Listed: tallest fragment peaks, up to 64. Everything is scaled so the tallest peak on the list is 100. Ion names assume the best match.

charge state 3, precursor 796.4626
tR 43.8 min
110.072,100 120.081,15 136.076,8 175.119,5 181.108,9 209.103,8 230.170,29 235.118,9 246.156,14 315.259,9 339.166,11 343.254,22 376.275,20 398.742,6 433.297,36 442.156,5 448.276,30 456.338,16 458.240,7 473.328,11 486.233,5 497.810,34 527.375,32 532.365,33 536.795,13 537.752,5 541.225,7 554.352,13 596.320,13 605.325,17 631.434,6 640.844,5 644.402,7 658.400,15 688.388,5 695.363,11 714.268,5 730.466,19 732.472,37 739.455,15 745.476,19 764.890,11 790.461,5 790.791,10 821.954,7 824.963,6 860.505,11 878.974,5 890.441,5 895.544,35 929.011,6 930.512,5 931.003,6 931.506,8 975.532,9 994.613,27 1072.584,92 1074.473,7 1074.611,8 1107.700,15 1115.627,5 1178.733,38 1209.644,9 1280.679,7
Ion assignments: imm(H) at 110.072, int. AH-CO at 181.108, int. AH at 209.103, whole tag at 230.170, int. HP at 235.118, a1 at 315.259, b1 at 343.254, y1 at 376.275, y2 at 433.297, int. PDDN at 442.156, b2 at 456.338, b3 at 527.375, y3 at 532.365, y8++ at 536.795, int. PDDNV at 541.225, y9-H2O++ at 596.320, y9++ at 605.325, y4 at 631.434, y10++ at 640.844, b11++ at 658.400, b5 at 739.455, y5 at 745.476, precursor-H2O+++ at 790.461, precursor-NH3+++ at 790.791, b14++ at 821.954, y14++ at 824.963, y6 at 860.505, b15++ at 878.974, b7 at 895.544, y16++ at 931.003, y16++ isotope at 931.506, y7 at 975.532, b8 at 994.613, y8 at 1072.584, b9 at 1107.700, b10 at 1178.733, y9 at 1209.644, y10 at 1280.679
Proposed peptides:
  [TMT6plex]-ILAPDGVVIAHPDDNVVGK[TMT6plex] (confidence 99%)
Chemical formula: C102[13C]8H181N25[15N]2O31 | Error: +1.4 ppm | Explained intensity: 71% | Bond coverage: 16 of 18 | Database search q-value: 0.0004 | Cleavage: one end was not made by the enzyme | Order taken from the database: P4-D5, G6-V7

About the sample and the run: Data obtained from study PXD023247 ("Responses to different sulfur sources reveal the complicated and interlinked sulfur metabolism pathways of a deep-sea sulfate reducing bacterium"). Sample from Oceanidesulfovibrio marinus. Sample details: run type: fraction series; strain: CS1; material: cells. enzyme=trypsin. Acquisition: HCD on Q Exactive Plus.